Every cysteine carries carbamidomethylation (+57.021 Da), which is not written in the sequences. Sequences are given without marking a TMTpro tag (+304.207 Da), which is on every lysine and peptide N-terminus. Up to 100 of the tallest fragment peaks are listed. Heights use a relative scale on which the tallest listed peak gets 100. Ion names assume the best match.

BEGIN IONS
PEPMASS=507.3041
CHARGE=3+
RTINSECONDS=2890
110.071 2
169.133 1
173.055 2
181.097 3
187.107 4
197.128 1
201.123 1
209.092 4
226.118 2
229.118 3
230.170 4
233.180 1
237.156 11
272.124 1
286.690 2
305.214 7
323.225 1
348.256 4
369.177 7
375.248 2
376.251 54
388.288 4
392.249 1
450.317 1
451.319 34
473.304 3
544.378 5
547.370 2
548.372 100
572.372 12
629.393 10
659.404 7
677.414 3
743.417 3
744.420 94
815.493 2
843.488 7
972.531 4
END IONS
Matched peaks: 451.319 [y1], 548.372 [y2], 677.414 [y3], 376.251 [b1], 473.304 [b2], 572.372 [b3], 629.393 [b4], 744.420 [b5], 843.488 [b6], 972.531 [b7], 659.404 [y3-H2O], 348.256 [a1], 544.378 [a3], 815.493 [a6], 169.133 [internal PV-CO], 173.055 [internal GD], 197.128 [internal PV], 201.123 [internal VE-CO], 229.118 [internal VE], 272.124 [internal VGD], 369.177 [internal PVGD], 305.214 [cleaved tag]
Ranking:
  APVGDVEPK	99%
Mods: only the fixed ones | Formula: C56[13C]14H116N12[15N]4O20 | Precursor mass error: +0.1 ppm | Matched intensity: 88% | Cleavages seen: 8 of 8 | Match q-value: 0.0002 | Source protein: Protein piccolo (Pclo, Q9JKS6) | Protein positions: 700-708 | Protein's organism: Rattus norvegicus | Observed mass: 1518.890 Da

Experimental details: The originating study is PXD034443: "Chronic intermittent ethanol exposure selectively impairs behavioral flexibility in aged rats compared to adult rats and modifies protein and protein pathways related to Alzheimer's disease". The analysed material came from Rattus norvegicus. Sample details: material: hippocampus; time: young adult (8 weeks old at start); tmt mix: ethanol gavage and water gavage rats; fraction: 21. Protein digestion was performed with trypsin. Spectrometer: Q Exactive HF.